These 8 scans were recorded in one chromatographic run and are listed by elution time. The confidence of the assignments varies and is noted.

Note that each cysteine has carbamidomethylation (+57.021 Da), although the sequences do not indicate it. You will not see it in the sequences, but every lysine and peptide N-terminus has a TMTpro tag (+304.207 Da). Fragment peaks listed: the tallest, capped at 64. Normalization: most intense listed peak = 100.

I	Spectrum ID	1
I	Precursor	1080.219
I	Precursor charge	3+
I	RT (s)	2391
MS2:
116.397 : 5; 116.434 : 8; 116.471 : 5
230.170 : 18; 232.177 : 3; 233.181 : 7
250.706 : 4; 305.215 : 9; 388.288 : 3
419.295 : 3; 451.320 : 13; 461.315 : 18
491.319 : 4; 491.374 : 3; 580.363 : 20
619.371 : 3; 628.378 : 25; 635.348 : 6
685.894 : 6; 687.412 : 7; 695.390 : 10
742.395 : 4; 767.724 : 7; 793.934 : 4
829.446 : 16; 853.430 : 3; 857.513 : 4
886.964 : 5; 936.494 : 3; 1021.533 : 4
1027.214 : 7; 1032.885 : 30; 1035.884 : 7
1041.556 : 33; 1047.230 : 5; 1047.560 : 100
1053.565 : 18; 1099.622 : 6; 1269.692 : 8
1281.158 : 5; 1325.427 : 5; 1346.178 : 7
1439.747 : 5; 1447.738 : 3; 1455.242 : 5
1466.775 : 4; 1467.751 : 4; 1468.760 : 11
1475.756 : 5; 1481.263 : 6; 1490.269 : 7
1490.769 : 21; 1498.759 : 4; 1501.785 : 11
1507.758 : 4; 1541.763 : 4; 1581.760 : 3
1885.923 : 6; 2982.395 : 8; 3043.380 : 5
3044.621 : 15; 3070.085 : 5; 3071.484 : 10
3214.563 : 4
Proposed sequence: RPEAVQNTS(+79.97)VDASEDQKDEK
P(correct): 85%
Next best: RPEAVQNT(+79.97)SVDASEDQKDEK - 10%
Positional isomers that this scan does not fully resolve.
Share of listed intensity explained: 47%
Annotation for the leading candidate: p-H3PO4³⁺ = 1047.560, y5²⁺ = 628.378, y2 = 580.363, b1 = 461.315, y9²⁺ = 829.446, y1 = 451.320, y3 = 695.390, tag ion = 305.215, b9-H3PO4 = 1269.692, b3 = 687.412, b7 = 1099.622, b9-H3PO4²⁺ = 635.348, b15-H3PO4 = 1885.923, y6²⁺ = 685.894, b18-H3PO4²⁺ = 1281.158, y10²⁺ = 886.964, b11-H3PO4²⁺ = 742.395, b5 = 857.513, y13-H3PO4²⁺ = 1021.533, y8²⁺ = 793.934, b11 = 1581.760, y11²⁺ = 936.494, y5-H2O²⁺ = 619.371

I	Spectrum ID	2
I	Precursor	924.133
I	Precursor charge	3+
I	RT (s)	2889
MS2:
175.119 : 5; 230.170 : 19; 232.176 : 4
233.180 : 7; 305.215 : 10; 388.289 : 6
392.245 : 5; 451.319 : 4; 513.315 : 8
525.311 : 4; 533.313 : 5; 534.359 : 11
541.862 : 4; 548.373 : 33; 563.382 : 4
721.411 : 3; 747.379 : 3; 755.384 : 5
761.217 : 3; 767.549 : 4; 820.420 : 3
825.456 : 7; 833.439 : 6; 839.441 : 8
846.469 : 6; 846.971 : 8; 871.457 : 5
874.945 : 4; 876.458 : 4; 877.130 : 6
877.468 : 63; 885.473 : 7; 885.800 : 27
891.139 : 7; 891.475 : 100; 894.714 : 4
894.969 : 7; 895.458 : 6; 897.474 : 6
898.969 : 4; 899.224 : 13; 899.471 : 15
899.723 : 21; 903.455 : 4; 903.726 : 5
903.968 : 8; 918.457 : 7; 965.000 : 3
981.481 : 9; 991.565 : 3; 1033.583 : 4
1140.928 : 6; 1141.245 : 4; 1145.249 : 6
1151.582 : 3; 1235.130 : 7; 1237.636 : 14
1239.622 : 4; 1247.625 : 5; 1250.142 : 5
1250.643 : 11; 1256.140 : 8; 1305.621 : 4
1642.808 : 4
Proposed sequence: SGSSQTEPYLERPS(+79.97)PTRPLQR
P(correct): 85%
Next best: SGSSQTEPYLERPSPT(+79.97)RPLQR - 5%
Positional isomers that this scan does not fully resolve.
Share of listed intensity explained: 29%
Annotation for the leading candidate: p-H3PO4³⁺ = 891.475, tag ion = 305.215, b7 = 981.481, y14-H3PO4²⁺ iso1 = 846.971, y4 = 513.315, p-NH3³⁺ = 918.457, y14²⁺ = 895.458, y14-H3PO4²⁺ = 846.469, b1 = 392.245, y1 = 175.119, b14-H3PO4²⁺ = 903.455, y9-H3PO4 = 1033.583, b12²⁺ = 820.420

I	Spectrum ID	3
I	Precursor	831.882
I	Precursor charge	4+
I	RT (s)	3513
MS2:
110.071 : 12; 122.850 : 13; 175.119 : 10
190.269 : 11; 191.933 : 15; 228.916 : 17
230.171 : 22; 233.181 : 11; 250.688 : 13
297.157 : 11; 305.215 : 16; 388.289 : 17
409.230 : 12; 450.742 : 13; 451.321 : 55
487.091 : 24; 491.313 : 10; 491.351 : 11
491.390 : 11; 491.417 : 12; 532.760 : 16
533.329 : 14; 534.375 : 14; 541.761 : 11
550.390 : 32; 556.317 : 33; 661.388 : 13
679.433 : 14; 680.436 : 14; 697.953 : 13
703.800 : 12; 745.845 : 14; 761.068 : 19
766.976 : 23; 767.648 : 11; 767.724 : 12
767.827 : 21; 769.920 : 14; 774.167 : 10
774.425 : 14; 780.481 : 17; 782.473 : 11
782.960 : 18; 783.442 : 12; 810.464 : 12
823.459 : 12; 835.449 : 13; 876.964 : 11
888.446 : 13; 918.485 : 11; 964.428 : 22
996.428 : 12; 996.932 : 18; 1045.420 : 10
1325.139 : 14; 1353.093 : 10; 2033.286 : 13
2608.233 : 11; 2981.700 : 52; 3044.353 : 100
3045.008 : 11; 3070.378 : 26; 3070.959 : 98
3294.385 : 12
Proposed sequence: DLQSSTLSVPEQVM(+15.99)SSNHCS(+79.97)PSGSPHR
P(correct): 25%
Next best: DLQSSTLSVPEQVM(+15.99)SSNHCSPSGS(+79.97)PHR - 20%; DLQSSTLSVPEQVM(+15.99)SSNHCSPS(+79.97)GSPHR - 5%
Positional isomers that this scan does not fully resolve.
Annotation for the leading candidate: y18-H3PO4²⁺ iso1 = 996.932, tag ion = 305.215, b2 = 533.329, b3 = 661.388, b5 = 835.449, immonium H = 110.071, y18-H3PO4²⁺ = 996.428, y3 = 409.230, b6-H2O = 918.485, y18²⁺ = 1045.420, y1 = 175.119

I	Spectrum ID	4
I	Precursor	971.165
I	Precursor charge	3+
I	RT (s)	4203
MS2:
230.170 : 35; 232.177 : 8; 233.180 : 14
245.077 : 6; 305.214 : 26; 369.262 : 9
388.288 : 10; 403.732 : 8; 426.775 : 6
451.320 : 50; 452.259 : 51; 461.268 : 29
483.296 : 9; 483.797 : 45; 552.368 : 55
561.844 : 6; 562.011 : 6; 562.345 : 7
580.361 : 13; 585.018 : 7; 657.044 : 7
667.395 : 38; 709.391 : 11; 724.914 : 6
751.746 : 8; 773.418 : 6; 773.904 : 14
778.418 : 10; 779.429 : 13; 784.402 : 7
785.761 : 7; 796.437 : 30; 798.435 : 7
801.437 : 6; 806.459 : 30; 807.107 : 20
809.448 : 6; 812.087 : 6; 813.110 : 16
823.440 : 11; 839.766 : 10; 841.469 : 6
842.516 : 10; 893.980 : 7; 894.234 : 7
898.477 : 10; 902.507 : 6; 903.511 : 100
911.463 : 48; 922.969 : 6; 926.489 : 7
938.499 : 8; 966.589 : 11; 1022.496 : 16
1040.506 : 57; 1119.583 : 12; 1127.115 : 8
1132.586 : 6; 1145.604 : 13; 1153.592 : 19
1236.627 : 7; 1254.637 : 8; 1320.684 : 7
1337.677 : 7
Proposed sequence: SS(+79.97)PKSEIEVM(+15.99)SEPPEEK
P(correct): 75%
Next best: S(+79.97)SPKSEIEVM(+15.99)SEPPEEK - 10%; SSPKS(+79.97)EIEVM(+15.99)SEPPEEK - 10%
Positional isomers that this scan does not fully resolve.
Annotation for the leading candidate: y5 = 903.511, y5²⁺ = 452.259, y1 = 451.320, y4 = 806.459, b2-H3PO4 = 461.268, tag ion = 305.214, b8²⁺ = 773.904, y2 = 580.361, y7 = 1119.583, b9²⁺ = 823.440, p-H3PO4³⁺ = 938.499, y4²⁺ = 403.732, b8-H3PO4²⁺ = 724.914

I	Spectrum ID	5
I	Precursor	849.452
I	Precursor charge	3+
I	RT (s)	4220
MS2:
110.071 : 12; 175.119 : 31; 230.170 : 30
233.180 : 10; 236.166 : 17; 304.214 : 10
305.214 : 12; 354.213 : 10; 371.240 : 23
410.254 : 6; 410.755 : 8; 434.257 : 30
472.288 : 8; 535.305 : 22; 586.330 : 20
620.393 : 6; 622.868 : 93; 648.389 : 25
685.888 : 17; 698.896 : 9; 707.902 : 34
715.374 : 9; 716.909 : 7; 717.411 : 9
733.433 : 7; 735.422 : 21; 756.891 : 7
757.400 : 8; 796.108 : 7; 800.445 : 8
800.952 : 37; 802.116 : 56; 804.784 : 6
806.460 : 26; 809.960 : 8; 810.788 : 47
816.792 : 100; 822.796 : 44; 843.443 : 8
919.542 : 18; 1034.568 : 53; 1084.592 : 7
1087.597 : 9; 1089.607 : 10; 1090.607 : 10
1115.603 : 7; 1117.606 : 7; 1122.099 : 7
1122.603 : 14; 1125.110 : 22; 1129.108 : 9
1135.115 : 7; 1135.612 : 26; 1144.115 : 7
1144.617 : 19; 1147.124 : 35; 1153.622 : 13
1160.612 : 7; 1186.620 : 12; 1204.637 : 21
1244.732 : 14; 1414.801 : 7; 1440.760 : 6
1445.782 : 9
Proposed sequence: ETISAIDTS(+79.97)PKENTPVR
P(correct): 98%
Share of listed intensity explained: 55%
Annotation: p-H3PO4³⁺ = 816.792, y8²⁺ = 622.868, b7 = 1034.568, y10-H3PO4²⁺ = 707.902, y1 = 175.119, b1 = 434.257, b8 = 1135.612, b5 = 806.460, b3 = 648.389, y3 = 371.240, b2 = 535.305, b4 = 735.422, b9-H3PO4 = 1204.637, y5 = 586.330, b6 = 919.542, y8 = 1244.732, b16²⁺ = 1186.620, tag ion = 305.214, y3-NH3 = 354.213, y6 = 715.374, b4-H2O = 717.411, y4 = 472.288, p-H2O³⁺ = 843.443, y10²⁺ iso1 = 757.400, b8-H2O = 1117.606, y10²⁺ = 756.891, y10-H3PO4 = 1414.801, a3 = 620.393

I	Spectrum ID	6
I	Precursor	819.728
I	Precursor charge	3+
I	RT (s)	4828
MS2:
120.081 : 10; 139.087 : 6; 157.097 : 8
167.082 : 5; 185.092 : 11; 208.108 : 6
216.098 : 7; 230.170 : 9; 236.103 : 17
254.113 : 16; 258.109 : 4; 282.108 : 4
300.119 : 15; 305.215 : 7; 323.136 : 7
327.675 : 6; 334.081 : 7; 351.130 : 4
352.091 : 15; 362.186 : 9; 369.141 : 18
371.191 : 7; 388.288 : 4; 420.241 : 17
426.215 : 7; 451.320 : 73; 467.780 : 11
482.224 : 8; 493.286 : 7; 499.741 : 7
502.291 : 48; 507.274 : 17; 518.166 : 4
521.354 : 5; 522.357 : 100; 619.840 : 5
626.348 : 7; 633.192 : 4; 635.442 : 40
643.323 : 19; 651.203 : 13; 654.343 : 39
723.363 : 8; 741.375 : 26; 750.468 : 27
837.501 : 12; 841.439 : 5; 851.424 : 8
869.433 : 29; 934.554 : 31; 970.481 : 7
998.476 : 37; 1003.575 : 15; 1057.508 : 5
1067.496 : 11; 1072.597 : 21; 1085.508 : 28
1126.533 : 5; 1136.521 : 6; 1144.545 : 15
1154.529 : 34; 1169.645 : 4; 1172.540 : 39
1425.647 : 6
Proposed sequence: DSFSQESSPSS(+79.97)PSDLAK
P(correct): 95%
Next best: DSFSQESSPS(+79.97)SPSDLAK - 5%
Positional isomers that this scan does not fully resolve.
Share of listed intensity explained: 81%
Annotation for the leading candidate: y2 = 522.357, y1 = 451.320, y7-H3PO4²⁺ = 502.291, y3 = 635.442, b3 = 654.343, b8 = 1172.540, b6 = 998.476, b8-H2O = 1154.529, y6 = 934.554, b5 = 869.433, b7 = 1085.508, y4 = 750.468, b4 = 741.375, y9²⁺ = 643.323, b2 = 507.274, b1 = 420.241, PSD internal = 300.119, a8 = 1144.545, PSS(+79.97) internal = 352.091, y7-H3PO4 = 1003.575, PSS(+79.97)PSD internal = 651.203, y5 = 837.501, y6²⁺ = 467.780, SP internal = 185.092, b7-H2O = 1067.496, immonium F = 120.081, b4-H2O = 723.363, SP-CO internal = 157.097, b5-H2O = 851.424, SQ internal = 216.098, PSS(+79.97)-H2O internal = 334.081, y16-H3PO4²⁺ = 970.481, a3 = 626.348, tag ion = 305.215, b11-H3PO4 = 1425.647, a5 = 841.439, SP-H2O internal = 167.082, a7 = 1057.508, QE internal = 258.109, PSD-H2O internal = 282.108

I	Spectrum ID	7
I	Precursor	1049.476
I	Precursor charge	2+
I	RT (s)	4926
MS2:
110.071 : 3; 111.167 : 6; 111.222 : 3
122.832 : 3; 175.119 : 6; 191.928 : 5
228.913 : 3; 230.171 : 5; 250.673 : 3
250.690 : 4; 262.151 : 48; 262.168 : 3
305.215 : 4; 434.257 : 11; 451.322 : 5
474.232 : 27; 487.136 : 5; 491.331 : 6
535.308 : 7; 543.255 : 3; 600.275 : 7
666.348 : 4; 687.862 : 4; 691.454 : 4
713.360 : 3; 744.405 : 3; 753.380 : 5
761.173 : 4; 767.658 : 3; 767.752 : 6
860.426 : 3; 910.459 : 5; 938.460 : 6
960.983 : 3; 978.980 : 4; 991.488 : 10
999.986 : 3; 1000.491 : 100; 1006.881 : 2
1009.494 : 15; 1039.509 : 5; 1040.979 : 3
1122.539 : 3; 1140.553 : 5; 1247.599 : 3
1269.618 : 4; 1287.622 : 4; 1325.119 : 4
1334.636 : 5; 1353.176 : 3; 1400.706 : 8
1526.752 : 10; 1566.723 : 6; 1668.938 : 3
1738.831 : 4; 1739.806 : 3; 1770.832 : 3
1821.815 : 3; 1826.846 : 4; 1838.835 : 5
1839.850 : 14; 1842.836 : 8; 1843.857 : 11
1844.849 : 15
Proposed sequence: ETMSGQTTFLGS(+79.97)PDSR
P(correct): 99%
Share of listed intensity explained: 60%
Annotation: p-H3PO4²⁺ = 1000.491, y2 = 262.151, y4 = 474.232, b1 = 434.257, b12-H3PO4 = 1526.752, b10 = 1400.706, b2 = 535.308, y6-H3PO4 = 600.275, y1 = 175.119, b6 = 938.460, y15-H3PO4 = 1566.723, b8 = 1140.553, y13-H3PO4 = 1334.636, b7 = 1039.509, b4 = 753.380, a6 = 910.459, b14-H3PO4 = 1738.831, b3 = 666.348, tag ion = 305.215, b9-H2O = 1269.618, b9 = 1287.622, y7-H3PO4 = 713.360, y8-H3PO4 = 860.426, y12-H3PO4 = 1247.599, b8-H2O = 1122.539, y5-H3PO4 = 543.255

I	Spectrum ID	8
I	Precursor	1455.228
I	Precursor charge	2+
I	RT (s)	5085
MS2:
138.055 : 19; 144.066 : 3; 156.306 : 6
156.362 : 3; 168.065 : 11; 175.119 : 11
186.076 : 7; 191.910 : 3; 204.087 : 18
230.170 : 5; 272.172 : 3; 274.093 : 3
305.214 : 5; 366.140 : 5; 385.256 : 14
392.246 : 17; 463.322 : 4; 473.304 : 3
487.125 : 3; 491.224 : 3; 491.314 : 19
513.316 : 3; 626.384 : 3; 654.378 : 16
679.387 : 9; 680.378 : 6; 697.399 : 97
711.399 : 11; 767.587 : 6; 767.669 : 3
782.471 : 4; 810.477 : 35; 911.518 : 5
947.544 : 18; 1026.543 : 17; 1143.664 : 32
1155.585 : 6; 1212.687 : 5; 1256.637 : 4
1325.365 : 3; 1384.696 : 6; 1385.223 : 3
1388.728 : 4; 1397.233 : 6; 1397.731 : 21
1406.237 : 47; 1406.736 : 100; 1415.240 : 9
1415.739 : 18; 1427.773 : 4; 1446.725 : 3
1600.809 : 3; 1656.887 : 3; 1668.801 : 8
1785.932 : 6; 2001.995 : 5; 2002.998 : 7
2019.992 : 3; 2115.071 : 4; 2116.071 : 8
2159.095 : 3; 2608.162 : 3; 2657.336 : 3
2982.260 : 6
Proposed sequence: SVYGVTDETQSQS(+79.97)PVHIPSQPIR
P(correct): 98%
Share of listed intensity explained: 69%
Annotation: p-H3PO4²⁺ iso1 = 1406.736, y6 = 697.399, p-H3PO4²⁺ = 1406.237, y10 = 1143.664, b2 = 491.314, y8 = 947.544, b7 = 1026.543, b1 = 392.246, b3 = 654.378, y3 = 385.256, y1 = 175.119, b4 = 711.399, y6-H2O = 679.387, b13-H3PO4 = 1668.801, b17-H3PO4 iso1 = 2116.071, b16-H3PO4 iso1 = 2002.998, y16-H3PO4 = 1785.932, b8 = 1155.585, b10 = 1384.696, y6-NH3 = 680.378, y11-H3PO4 = 1212.687, tag ion = 305.214, b16-H3PO4 = 2001.995, b6 = 911.518, b9 = 1256.637, b17-H3PO4 = 2115.071, y13-H3PO4 = 1427.773, a2 = 463.322, y15-H3PO4 = 1656.887, a3 = 626.384, y4 = 513.316, b2-H2O = 473.304

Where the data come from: The sample analysed here came from Mus musculus. Experimental condition: material: whole brain; time: postnatal day 21; extract: phosphopeptide immunoaffinity enrichment. The peptides result from digestion with trypsin. The fragmentation method was HCD, and the measurements were made on Orbitrap Fusion.